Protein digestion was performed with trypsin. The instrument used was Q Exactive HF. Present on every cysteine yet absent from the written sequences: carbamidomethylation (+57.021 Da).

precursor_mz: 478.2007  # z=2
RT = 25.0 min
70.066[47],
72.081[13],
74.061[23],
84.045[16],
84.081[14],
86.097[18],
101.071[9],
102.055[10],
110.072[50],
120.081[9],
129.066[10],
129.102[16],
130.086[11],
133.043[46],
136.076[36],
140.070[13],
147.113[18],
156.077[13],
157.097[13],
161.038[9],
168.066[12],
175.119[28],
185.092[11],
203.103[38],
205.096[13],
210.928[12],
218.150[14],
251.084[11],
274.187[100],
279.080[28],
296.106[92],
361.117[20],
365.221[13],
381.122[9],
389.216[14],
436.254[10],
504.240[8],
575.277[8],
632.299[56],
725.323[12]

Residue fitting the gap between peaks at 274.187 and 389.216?
Gap 115.029: aspartate (D), residue mass 115.027.

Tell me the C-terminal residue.
Arginine (R).

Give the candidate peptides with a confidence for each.
CYGADDVR
P(correct): 0.99

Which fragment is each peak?
y2 274.187, a2 296.106, y6 632.299, a1 133.043, Imm-Y 136.076, y1 175.119, y3 389.216, Imm-V 72.081, GA internal 129.066, GA-28 internal 101.071, b3 381.122, y5 575.277, y4 504.240

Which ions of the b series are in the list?
b3.

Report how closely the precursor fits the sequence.
The calculated m/z is 478.2005, so the error is +0.3 ppm.

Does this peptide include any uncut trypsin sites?
It has none.

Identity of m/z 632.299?
You are looking at y6 at m/z 632.299, which corresponds to the last 6 residues (GADDVR), charge 1+.